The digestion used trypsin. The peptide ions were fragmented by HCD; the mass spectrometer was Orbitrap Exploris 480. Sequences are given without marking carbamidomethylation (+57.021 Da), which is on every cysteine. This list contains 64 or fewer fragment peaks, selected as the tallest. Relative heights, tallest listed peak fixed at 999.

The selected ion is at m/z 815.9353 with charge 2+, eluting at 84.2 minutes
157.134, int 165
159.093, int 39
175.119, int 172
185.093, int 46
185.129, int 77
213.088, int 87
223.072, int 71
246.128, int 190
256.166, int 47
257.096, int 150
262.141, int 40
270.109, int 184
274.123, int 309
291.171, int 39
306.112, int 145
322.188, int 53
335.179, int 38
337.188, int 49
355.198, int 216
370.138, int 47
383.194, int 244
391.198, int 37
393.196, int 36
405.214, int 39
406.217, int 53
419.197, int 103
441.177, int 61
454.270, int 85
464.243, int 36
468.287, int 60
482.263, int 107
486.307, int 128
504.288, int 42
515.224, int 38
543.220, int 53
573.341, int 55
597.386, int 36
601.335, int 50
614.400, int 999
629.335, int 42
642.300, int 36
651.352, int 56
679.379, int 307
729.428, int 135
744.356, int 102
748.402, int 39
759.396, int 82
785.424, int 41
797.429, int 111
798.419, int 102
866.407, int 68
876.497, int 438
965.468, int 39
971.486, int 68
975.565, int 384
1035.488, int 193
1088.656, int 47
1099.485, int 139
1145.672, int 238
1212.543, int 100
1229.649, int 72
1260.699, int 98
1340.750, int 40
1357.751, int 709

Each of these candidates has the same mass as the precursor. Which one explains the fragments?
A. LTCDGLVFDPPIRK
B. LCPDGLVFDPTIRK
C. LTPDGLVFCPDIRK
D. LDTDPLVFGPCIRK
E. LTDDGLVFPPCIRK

The answer is B, LCPDGLVFDPTIRK.

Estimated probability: 99%
Annotated peaks: {"y5": 614.400, "y6": 729.428, "y7": 876.497, "y8": 975.565, "y9": 1088.656, "y10": 1145.672, "y10^2": 573.341, "y11": 1260.699, "y12": 1357.751, "y12^2": 679.379, "y13^2": 759.396, "b2": 274.123, "b5": 543.220, "a2": 246.128, "int PD-CO": 185.093, "int PD": 213.088, "int PDG": 270.109, "int PDGL": 383.194, "int PDGLV": 482.263, "int PDGLVF": 629.335}